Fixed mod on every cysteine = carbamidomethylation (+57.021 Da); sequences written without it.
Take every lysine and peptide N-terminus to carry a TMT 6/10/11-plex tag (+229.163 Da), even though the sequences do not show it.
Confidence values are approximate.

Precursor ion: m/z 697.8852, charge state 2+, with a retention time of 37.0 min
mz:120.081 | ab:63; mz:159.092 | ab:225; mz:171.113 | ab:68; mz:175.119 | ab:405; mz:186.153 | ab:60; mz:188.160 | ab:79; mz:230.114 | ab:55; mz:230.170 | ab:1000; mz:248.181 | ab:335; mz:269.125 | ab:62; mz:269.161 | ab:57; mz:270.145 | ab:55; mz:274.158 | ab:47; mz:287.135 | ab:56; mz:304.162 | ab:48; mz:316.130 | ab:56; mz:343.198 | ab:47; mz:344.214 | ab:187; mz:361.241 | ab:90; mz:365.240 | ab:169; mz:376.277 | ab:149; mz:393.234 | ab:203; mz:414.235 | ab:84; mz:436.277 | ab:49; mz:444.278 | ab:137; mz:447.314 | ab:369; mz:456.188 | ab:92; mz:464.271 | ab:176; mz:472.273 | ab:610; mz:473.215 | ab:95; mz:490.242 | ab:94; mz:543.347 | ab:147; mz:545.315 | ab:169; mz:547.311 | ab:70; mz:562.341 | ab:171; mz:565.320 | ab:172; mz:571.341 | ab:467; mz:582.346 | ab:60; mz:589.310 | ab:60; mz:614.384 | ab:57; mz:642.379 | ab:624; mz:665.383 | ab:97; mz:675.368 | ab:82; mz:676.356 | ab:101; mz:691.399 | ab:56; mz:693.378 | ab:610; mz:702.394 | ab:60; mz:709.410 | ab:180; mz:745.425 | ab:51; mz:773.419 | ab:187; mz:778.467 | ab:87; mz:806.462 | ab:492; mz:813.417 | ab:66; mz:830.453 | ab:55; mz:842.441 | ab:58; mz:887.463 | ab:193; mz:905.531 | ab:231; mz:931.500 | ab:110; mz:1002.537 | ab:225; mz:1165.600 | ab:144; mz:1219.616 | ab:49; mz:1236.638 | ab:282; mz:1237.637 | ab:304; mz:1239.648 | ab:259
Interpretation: YATQLVWER (confidence 99%)
Matched intensity: 46%
Cleavages seen: 8 of 8
Source protein: Serine racemase (Srr, Q76EQ0)
Residues: 269-277
Taxon: Rattus norvegicus
Identified fragments: intact tag at 230.170 | b4 at 693.378 | b5 at 806.462 | y1 at 175.119 | b6 at 905.531 | y8 at 1002.537 | imm W at 159.092 | b1 at 393.234 | b2 at 464.271 | b3 at 565.320 | a1 at 365.240 | y7 at 931.500 | b4-NH3 at 676.356 | a4 at 665.383 | y3-NH3 at 473.215 | y3 at 490.242 | a5 at 778.467 | int. ATQL at 414.235 | b4-H2O at 675.368 | b3-H2O at 547.311 | y4 at 589.310 | y5 at 702.394 | y2-NH3 at 287.135 | y6 at 830.453 | a2 at 436.277 | y2 at 304.162 | int. TQL at 343.198

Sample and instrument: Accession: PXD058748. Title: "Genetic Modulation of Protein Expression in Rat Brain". The biological material was derived from Rattus norvegicus. Experimental condition: material: whole brain. Protein cleavage by trypsin. Instrument: Orbitrap Fusion (fragmentation by HCD).